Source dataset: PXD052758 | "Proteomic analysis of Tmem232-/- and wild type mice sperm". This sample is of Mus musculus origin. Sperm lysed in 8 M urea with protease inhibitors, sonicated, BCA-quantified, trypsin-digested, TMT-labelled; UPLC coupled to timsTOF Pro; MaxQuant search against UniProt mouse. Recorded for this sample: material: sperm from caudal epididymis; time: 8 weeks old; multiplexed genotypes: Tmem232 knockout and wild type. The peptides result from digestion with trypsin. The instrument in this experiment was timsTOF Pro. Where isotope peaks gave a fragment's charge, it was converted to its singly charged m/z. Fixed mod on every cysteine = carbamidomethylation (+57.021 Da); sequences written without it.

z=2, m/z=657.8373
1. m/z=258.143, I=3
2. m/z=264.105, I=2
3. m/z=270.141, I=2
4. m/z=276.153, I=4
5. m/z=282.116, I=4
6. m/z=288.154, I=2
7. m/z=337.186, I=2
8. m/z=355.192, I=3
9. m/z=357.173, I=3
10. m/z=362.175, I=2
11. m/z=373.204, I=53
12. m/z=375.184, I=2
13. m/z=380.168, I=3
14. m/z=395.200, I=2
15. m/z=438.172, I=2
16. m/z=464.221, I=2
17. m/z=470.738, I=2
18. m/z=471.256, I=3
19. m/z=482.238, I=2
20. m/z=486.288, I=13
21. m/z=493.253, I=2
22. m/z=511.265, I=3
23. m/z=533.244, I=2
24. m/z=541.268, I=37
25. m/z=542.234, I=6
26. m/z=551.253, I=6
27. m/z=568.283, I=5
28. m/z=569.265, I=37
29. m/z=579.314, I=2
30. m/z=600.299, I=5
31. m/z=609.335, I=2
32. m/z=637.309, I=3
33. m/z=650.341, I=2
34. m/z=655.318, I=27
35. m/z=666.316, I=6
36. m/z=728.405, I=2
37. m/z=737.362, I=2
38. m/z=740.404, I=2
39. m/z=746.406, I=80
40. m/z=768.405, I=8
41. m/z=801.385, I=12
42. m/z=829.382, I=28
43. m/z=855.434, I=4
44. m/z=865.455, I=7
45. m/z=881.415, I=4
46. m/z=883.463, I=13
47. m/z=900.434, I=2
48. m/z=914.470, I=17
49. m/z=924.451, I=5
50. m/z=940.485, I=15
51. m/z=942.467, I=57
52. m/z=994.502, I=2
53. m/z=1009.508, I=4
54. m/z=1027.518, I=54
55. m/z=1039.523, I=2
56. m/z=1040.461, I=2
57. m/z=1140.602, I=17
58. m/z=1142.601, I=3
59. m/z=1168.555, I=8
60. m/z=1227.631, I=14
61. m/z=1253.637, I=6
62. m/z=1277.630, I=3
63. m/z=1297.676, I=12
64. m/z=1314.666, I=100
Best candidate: SSISGHPYLPEK (confidence 0.99)
Mods: none | Formula: C59H91N15O19 | Calculated mass: 1313.6616 Da | Precursor mass error: -1.2 ppm | Backbone bonds with an ion: 11 of 11 | From protein: Sperm microtubule inner protein 6 (SPMIP6, Q2MH31) | Location: 75-86 | Taxon: Mus musculus | Measured neutral mass: 1313.660 Da | Order taken from the database: none
Fragment annotation: {"276.153": "y2", "373.204": "y3", "486.288": "y4", "746.406": "y6", "883.463": "y7", "940.485": "y8", "1027.518": "y9", "1140.602": "y10", "1227.631": "y11", "288.154": "b3", "375.184": "b4", "569.265": "b6", "666.316": "b7", "829.382": "b8", "942.467": "b9", "1039.523": "b10", "1168.555": "b11", "258.143": "y2-H2O", "355.192": "y3-H2O", "728.405": "y6-H2O", "865.455": "y7-H2O", "1009.508": "y9-H2O", "270.141": "b3-H2O", "357.173": "b4-H2O", "551.253": "b6-H2O", "924.451": "b9-H2O", "511.265": "b10-H2O++", "541.268": "a6", "801.385": "a8", "914.470": "a9", "1314.666": "precursor", "282.116": "int(SGH)", "395.200": "int(ISGH)", "471.256": "int(PYLP)", "600.299": "int(PYLPE)"}